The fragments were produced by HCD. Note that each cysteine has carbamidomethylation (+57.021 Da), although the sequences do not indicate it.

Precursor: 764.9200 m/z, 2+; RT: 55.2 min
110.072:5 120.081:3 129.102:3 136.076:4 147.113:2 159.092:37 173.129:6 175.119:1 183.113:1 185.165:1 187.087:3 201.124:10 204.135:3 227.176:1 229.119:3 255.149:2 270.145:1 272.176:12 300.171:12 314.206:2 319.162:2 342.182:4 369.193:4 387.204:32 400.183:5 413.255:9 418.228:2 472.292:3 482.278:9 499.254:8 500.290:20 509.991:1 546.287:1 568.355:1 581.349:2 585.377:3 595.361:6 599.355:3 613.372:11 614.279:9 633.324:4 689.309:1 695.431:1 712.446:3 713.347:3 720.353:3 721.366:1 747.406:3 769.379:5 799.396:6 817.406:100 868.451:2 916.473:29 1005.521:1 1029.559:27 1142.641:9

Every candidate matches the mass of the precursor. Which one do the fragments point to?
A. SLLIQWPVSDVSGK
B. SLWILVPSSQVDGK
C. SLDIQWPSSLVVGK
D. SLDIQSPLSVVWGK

B

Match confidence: fairly confident
Ions assigned: 129.102 y1-H2O; 147.113 y1; 159.092 Imm-W; 173.129 a2; 183.113 b2-H2O; 201.124 b2; 204.135 y2; 227.176 internal-IL; 272.176 internal-LW-CO; 300.171 internal-LW; 319.162 y3; 369.193 b3-H2O; 387.204 b3; 400.183 internal-PSSQ; 413.255 internal-LWI; 418.228 y4; 472.292 a4; 482.278 b4-H2O; 499.254 internal-PSSQV; 500.290 b4; 546.287 y5; 585.377 a5; 595.361 b5-H2O; 613.372 b5; 614.279 internal-PSSQVD; 633.324 y6; 712.446 b6; 720.353 y7; 799.396 y8-H2O; 817.406 y8; 916.473 y9; 1029.559 y10; 1142.641 y11